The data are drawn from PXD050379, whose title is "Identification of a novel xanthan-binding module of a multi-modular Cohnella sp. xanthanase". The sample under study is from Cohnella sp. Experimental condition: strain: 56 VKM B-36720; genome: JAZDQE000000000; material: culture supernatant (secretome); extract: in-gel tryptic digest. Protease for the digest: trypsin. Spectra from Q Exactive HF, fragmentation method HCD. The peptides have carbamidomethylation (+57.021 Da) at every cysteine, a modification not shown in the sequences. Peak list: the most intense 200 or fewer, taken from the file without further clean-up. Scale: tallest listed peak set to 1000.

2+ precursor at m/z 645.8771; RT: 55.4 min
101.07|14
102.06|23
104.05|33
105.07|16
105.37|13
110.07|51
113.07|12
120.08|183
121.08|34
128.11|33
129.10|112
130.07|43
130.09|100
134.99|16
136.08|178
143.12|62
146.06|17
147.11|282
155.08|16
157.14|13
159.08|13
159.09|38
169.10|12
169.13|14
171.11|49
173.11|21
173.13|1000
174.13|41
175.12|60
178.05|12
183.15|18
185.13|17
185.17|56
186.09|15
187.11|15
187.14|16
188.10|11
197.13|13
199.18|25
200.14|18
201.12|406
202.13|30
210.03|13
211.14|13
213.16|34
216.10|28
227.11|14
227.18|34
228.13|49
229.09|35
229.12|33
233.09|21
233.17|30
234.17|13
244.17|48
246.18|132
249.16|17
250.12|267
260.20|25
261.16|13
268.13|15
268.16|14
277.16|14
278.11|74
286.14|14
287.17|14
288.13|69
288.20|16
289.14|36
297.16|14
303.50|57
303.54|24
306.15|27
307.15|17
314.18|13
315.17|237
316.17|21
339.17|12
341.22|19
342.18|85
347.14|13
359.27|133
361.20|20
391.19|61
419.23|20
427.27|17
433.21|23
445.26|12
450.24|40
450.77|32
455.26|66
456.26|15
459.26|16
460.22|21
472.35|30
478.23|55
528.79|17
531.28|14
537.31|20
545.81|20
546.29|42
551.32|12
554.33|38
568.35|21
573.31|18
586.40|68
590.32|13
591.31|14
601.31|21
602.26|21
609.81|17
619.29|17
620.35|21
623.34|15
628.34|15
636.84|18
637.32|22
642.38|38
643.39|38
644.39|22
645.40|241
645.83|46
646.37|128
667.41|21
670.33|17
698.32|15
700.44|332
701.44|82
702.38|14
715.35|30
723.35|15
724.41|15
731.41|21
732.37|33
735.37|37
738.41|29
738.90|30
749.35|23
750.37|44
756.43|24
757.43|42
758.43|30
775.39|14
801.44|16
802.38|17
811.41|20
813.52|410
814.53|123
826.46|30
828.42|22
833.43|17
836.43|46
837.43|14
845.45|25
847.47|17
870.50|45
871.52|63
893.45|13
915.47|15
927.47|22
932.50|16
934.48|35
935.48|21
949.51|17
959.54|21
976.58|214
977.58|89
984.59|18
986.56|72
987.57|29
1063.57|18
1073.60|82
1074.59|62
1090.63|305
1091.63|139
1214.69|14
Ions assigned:
- 147.11: y1
- 246.18: y2
- 359.27: y3
- 472.35: y4
- 586.40: y5
- 700.44: y6
- 813.52: y7
- 976.58: y8
- 1090.63: y9
- 201.12: b2
- 315.17: b3
- 478.23: b4
- 591.31: b5
- 129.10: y1-H2O
- 130.09: y1-NH3
- 1073.60: y9-NH3
- 537.31: y9-NH3²⁺
- 297.16: b3-H2O
- 460.22: b4-H2O
- 802.38: b7-NH3
- 173.13: a2
- 287.17: a3
- 185.17: LV-CO internal
- 199.18: IL-CO internal
- 200.14: LN-CO internal
- 213.16: LV internal
- 227.18: IL internal
- 228.13: LN internal
- 229.09: NN internal
- 249.16: YL-CO internal
- 250.12: NY-CO internal
- 277.16: YL internal
- 278.11: NY internal
- 341.22: NIL internal
- 342.18: LNN internal
- 455.26: LNNI internal
- 136.08: immonium Y
- 174.13: a2 iso1
- 202.13: b2 iso1
- 316.17: b3 iso1
- 456.26: LNNI internal iso1
- 701.44: y6 iso1
- 814.53: y7 iso1
- 977.58: y8 iso1
- 1074.59: y9-NH3 iso1
- 1091.63: y9 iso1
Best candidate: SLNYLNNILVK (0.99)
Error: +4.1 ppm
Intensity explained: 60%
Backbone bonds with an ion: 9 of 10
Protein: Branched-chain-amino-acid aminotransferase (ilvE, A0ABT6TEY2)
Position in protein: 153-163